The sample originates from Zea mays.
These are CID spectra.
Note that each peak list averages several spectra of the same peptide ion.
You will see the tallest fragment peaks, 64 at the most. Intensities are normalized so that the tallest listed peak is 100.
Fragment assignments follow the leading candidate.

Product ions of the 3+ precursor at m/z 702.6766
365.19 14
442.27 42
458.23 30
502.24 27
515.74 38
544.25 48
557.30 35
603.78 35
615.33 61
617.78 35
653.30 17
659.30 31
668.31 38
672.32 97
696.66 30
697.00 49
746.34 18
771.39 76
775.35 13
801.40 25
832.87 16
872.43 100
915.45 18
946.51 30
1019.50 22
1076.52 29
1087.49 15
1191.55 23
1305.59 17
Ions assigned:
mz,ion
442.27,y4
557.30,y5
672.32,y6
771.39,y7
872.43,y8
1019.50,y9
1076.52,y10
1191.55,y11
1305.59,y12
653.30,y12^2
746.34,y13^2
365.19,b3
502.24,b4
615.33,b5
801.40,b6
915.45,b7
458.23,b7^2
515.74,b8^2
1087.49,b9
544.25,b9^2
617.78,b10^2
668.31,b11^2
775.35,b13^2
832.87,b14^2
659.30,b11-H2O^2
696.66,prec-H2O^3
697.00,prec-NH3^3
Ranking: {"HNIHLWNN(deam)GFTVDDGPLR": "99%"}
Mods: deamidation on N8; Calculated mass: 2105.0079 Da; Bond coverage: 12 of 17; Residues the ladder does not order: H1-I3, G15-R18